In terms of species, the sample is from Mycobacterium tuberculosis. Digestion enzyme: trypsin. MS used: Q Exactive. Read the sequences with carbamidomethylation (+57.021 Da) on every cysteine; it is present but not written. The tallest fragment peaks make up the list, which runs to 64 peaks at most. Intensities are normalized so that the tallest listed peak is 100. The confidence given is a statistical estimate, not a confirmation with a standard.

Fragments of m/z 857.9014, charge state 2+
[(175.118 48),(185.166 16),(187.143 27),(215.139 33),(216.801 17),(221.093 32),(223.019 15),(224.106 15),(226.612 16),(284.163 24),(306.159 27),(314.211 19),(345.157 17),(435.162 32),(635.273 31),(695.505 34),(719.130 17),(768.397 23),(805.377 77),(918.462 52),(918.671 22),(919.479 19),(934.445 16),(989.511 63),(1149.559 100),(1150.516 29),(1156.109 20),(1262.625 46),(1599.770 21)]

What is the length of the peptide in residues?
It has 15 residues.

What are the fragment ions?
175.118 = y1+, 187.143 = int(TL-CO), 215.139 = int(TL), 221.093 = b2+, 306.159 = y2+, 345.157 = int(LCA), 435.162 = b4-H2O+, 635.273 = y5+, 805.377 = y7+, 918.462 = y8+, 989.511 = y9+, 1149.559 = y10+, 1262.625 = y11+

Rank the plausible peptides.
YGMTLCALGIAEEMR (99%)